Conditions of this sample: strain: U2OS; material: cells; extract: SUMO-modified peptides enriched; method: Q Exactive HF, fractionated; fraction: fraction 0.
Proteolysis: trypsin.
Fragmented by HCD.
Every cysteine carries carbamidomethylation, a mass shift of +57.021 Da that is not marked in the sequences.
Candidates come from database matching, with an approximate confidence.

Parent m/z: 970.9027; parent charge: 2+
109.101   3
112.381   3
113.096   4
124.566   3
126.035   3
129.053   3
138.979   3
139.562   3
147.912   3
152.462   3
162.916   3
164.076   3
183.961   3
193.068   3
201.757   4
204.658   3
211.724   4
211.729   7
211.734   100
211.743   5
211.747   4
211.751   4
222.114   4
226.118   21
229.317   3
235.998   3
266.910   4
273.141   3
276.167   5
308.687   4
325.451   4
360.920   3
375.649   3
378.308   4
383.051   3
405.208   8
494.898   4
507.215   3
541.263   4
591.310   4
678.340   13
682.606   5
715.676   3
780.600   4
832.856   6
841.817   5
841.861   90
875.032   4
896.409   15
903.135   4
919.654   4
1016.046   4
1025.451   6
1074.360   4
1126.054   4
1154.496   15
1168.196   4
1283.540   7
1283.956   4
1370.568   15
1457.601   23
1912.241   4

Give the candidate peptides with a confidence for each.
EEPQSSEEESMSSVETR (confident)

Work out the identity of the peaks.
y(2) (276.167), y(3) (405.208), y(5) (591.310), y(6) (678.340), y(8) (896.409), y(9) (1025.451), y(10) (1154.496), y(11) (1283.540), y(12) (1370.568), y(13) (1457.601), y(15) 2+ (841.861), y(15)-H2O 2+ (832.856), internal-PQ (226.118)

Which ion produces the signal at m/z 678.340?
That's y(6) at m/z 678.340, in other words the last 6 residues (SSVETR), charge 1+.

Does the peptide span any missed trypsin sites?
Missed cleavages: none.

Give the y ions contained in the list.
y2, y3, y5, y6, y8, y9, y10, y11, y12, y13 and y15.

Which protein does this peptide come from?
Chromodomain-helicase-DNA-binding protein 9 (CHD9, Q3L8U1), residues 2054 to 2070.